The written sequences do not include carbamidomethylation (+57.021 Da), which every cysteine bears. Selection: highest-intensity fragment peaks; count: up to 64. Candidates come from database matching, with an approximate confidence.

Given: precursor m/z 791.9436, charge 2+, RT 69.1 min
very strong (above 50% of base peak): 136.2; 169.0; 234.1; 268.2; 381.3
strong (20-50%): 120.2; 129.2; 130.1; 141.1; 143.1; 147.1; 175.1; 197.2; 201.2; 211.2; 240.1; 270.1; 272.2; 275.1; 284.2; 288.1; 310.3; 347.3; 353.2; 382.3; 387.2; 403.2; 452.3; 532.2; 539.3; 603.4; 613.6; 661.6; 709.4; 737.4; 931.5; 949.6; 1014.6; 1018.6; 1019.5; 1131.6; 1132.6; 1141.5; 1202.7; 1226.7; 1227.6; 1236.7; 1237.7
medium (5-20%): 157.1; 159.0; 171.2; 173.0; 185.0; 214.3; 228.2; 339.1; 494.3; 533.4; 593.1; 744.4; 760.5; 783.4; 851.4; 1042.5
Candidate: APVLALSGNVESAVAGK
Match confidence: high
Modified residues: none
Elemental formula: C69H119N19O23
Monoisotopic mass: 1581.8726 Da
Precursor error: +0.0 ppm
Explained intensity: 33%
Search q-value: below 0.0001
Order not shown by the fragments: A1-P2, V10-E11, S12-V14, A15-G16
Peak labels:
147.1 y_1 +K
275.1 y_3 +AG
532.2 y_6 +SAV
760.5 y_8 +VE
931.5 y_10 +GN
1018.6 y_11 +S
1131.6 y_12 +L
1202.7 y_13 +A
169.0 b_2 +AP
268.2 b_3 +V
381.3 b_4 +L
452.3 b_5 +A
709.4 b_8 +LSG
129.2 y_1-H2O
141.1 a_2
240.1 a_3
353.2 a_4
382.3 b_4 isotope
1132.6 y_12 isotope

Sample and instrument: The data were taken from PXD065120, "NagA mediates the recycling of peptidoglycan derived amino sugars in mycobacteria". The material is from Mycolicibacterium smegmatis. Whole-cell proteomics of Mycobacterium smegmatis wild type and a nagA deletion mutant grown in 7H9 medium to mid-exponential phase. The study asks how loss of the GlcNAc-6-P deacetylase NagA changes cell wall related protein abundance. Sample conditions: material: whole cells; medium: Middlebrook 7H9; time: mid-exponential phase (OD600 0.8); genotype: wild type. The digesting enzyme was trypsin. Instrument | Orbitrap Fusion. MS2 resolution: low (0.5 m/z tolerance).